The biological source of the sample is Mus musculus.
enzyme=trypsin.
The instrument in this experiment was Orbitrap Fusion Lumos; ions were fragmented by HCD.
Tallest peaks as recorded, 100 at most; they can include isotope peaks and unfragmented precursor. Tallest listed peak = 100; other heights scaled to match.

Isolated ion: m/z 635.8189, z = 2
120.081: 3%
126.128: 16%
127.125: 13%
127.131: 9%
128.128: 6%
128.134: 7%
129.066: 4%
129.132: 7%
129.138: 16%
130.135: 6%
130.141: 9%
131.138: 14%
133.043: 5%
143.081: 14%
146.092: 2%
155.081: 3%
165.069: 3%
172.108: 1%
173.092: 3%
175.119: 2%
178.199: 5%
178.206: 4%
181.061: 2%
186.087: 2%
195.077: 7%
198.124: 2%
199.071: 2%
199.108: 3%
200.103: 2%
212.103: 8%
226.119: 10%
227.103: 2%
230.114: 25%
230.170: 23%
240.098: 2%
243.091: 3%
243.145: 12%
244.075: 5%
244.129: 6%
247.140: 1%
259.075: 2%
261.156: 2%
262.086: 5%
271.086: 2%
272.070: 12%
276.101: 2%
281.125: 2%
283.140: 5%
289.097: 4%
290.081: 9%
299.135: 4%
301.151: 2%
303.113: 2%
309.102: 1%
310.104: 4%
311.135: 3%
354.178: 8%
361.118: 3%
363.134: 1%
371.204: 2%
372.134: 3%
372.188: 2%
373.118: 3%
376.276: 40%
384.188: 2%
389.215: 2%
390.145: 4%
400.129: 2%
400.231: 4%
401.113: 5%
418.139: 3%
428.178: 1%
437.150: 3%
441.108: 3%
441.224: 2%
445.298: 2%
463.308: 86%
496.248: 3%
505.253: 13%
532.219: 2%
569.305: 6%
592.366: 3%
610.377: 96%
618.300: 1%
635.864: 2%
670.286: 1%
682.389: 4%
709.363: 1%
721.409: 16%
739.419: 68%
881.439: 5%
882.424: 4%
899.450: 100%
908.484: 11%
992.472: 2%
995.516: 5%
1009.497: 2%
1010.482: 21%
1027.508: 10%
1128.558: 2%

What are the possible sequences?
AATQC(cam)EFSK(tmt)
Est. probability: 0.99

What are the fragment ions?
376.276 is y(1) +K(tmt) | 463.308 is y(2) +S | 610.377 is y(3) +F | 739.419 is y(4) +E | 899.450 is y(5) +C(cam) | 1027.508 is y(6) +Q | 1128.558 is y(7) +T | 143.081 is b(2) +AA | 244.129 is b(3) +T | 372.188 is b(4) +Q | 532.219 is b(5) +C(cam) | 445.298 is y(2)-H2O | 592.366 is y(3)-H2O | 721.409 is y(4)-H2O | 881.439 is y(5)-H2O | 882.424 is y(5)-NH3 | 441.224 is y(5)-H2O^2 | 1009.497 is y(6)-H2O | 1010.482 is y(6)-NH3 | 505.253 is y(6)-H2O^2 | 226.119 is b(3)-H2O | 354.178 is b(4)-H2O | 155.081 is int(AT-H2O) | 173.092 is int(AT) | 212.103 is int(TQ-H2O) | 230.114 is int(TQ) | 262.086 is int(C(cam)E-CO) | 272.070 is int(C(cam)E-H2O) | 283.140 is int(ATQ-H2O) | 289.097 is int(QC(cam)) | 290.081 is int(C(cam)E) | 301.151 is int(ATQ) | 372.134 is int(TQC(cam)-H2O) | 390.145 is int(TQC(cam)) | 400.129 is int(QC(cam)E-H2O) | 418.139 is int(QC(cam)E) | 437.150 is int(C(cam)EF) | 120.081 is imm(F) | 133.043 is imm(C(cam)) | 230.170 is tag ion | 126.128 is reporter ion | 127.125 is reporter ion | 127.131 is reporter ion | 128.128 is reporter ion | 128.134 is reporter ion | 129.132 is reporter ion | 129.138 is reporter ion | 130.135 is reporter ion | 130.141 is reporter ion | 131.138 is reporter ion

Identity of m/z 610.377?
The ion y(3) accounts for m/z 610.377: the last 3 residues (FSK), charge 1+.

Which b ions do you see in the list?
b2, b3, b4 and b5.

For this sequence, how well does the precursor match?
m/z (calc) = 635.8186; error = +0.5 ppm.

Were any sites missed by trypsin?
None present.